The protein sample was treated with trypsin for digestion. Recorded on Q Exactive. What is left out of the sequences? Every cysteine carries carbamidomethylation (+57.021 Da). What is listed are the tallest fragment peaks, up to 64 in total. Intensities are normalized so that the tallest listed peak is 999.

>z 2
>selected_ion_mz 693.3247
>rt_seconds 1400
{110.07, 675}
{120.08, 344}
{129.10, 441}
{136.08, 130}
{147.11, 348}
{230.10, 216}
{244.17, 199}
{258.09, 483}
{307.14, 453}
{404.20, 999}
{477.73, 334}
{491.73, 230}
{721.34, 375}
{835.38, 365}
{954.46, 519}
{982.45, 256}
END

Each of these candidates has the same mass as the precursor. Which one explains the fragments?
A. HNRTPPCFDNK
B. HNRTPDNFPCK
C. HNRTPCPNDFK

Answer B: HNRTPDNFPCK. The b and y ion matches total 1 for A, 7 for B and 1 for C.

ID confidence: 99%
Peak labels:
- y1, 147.11
- y2, 307.14
- y3, 404.20
- b6, 721.34
- b7, 835.38
- b8, 982.45
- b8++, 491.73
- y1-H2O, 129.10
- a8, 954.46
- internal PC-CO, 230.10
- internal PC, 258.09
- immonium H, 110.07
- immonium F, 120.08